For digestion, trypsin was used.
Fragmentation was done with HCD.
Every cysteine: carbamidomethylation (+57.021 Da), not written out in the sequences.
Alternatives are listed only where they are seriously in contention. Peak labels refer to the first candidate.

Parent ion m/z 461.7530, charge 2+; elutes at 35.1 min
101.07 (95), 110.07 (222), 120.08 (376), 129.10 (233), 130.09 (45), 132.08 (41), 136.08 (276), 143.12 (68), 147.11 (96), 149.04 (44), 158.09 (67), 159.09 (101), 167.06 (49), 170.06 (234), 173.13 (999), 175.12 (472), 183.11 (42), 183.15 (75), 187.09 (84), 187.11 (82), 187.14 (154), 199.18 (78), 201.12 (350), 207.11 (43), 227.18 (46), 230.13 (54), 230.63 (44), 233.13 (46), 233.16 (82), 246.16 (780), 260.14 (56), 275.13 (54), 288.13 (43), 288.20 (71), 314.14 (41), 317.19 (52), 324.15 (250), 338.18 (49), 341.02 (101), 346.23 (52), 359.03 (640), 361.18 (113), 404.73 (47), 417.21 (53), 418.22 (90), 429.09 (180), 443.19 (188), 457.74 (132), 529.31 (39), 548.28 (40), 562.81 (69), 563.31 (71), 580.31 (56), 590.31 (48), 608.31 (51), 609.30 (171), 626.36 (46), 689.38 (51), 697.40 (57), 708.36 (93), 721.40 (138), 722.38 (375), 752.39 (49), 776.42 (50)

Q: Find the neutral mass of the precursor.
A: The m/z less the proton mass (1.00728), all multiplied by 2, is 921.491 Da.

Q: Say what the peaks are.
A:
175.12  y(1)
246.16  y(2)
361.18  y(3)
609.30  y(5)
722.38  y(6)
201.12  b(2)
158.09  y(1)-NH3
183.11  b(2)-H2O
173.13  a(2)
120.08  imm(F)

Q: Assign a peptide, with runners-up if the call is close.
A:
- TVLFTN[Deamidated]AR, 0.99

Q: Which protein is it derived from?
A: Exosome RNA helicase MTR4 (MTREX, P42285, Homo sapiens), residues 495 to 502.

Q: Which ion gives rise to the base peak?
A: Ion a(2) is the peak at m/z 173.13: the first 2 residues (TV), charge 1+, minus CO.

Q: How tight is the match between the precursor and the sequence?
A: The calculated m/z equals 461.7533; accordingly, the error equals -0.6 ppm.